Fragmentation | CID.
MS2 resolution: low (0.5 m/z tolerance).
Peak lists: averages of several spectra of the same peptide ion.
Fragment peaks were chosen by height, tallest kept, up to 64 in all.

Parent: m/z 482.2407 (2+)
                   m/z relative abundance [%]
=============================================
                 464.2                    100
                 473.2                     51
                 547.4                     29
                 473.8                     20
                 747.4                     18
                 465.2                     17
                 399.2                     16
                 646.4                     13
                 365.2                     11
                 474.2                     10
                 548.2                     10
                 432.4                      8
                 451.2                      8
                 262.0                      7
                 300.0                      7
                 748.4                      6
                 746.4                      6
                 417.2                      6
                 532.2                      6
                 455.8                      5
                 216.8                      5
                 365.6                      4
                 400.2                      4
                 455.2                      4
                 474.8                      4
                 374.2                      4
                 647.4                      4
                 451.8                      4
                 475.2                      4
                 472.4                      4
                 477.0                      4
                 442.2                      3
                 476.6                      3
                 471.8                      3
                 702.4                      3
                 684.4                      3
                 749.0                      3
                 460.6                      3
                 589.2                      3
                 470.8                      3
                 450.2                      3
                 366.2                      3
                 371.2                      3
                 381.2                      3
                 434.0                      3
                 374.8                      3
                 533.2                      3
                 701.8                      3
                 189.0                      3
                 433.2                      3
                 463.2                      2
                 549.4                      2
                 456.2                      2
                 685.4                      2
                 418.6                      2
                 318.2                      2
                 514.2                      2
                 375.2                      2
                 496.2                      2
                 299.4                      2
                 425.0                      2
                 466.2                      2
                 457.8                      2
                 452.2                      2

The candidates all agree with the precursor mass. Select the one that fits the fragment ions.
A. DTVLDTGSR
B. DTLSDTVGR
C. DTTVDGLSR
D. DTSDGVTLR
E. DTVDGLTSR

Final answer: C, DTTVDGLSR.

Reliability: high, 99%
Identified fragments: 432.4 (y4), 547.4 (y5 +D), 646.4 (y6 +V), 747.4 (y7 +T), 318.2 (b3 +DTT), 417.2 (b4 +V), 532.2 (b5 +D), 589.2 (b6 +G), 702.4 (b7 +L), 365.2 (y7-H2O++), 399.2 (b4-H2O), 514.2 (b5-H2O), 684.4 (b7-H2O), 189.0 (a2), 473.2 (parent-H2O++), 400.2 (b4-H2O M+1), 433.2 (y4 M+1), 533.2 (b5 M+1), 647.4 (y6 M+1), 748.4 (y7 M+1)